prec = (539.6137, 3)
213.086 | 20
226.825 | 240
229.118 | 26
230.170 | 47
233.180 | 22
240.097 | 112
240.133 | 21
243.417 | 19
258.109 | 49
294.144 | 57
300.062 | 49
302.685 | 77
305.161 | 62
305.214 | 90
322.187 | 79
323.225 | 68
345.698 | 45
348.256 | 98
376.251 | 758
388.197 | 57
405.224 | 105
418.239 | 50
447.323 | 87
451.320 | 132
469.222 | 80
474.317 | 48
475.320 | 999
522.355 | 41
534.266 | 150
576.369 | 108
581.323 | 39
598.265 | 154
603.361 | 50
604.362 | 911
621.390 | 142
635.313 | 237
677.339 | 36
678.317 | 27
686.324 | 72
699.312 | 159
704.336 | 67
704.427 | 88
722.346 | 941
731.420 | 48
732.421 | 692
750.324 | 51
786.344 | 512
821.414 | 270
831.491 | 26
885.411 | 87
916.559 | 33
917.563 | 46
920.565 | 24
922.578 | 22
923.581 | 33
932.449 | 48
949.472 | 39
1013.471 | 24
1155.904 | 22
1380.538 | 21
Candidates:
#1 [+304.2071]-AVEQVSTEM[+15.9949]FR - 99%
PTMs: a TMTpro tag on the N-terminus and oxidation on M9
Monoisotopic mass: 1615.8200 Da
Mass error: -0.5 ppm
Intensity explained: 80%
Residues the ladder does not order: F10-R11
Peak assignments: 229.118 [int. VE], 240.097 [int. EQ-H2O], 258.109 [int. EQ], 305.161 [y2-NH3], 305.214 [tag ion], 322.187 [y2], 348.256 [a1], 376.251 [b1], 405.224 [y3-CH4SO], 447.323 [a2], 469.222 [y3], 475.320 [b2], 534.266 [y4-CH4SO], 576.369 [a3], 598.265 [y4], 604.362 [b3], 635.313 [y5-CH4SO], 699.312 [y5], 704.427 [a4], 722.346 [y6-CH4SO], 732.421 [b4], 786.344 [y6], 821.414 [y7-CH4SO], 831.491 [b5], 885.411 [y7], 949.472 [y8-CH4SO], 1013.471 [y8]

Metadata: Cleaved with trypsin. Instrument | Orbitrap Fusion Lumos.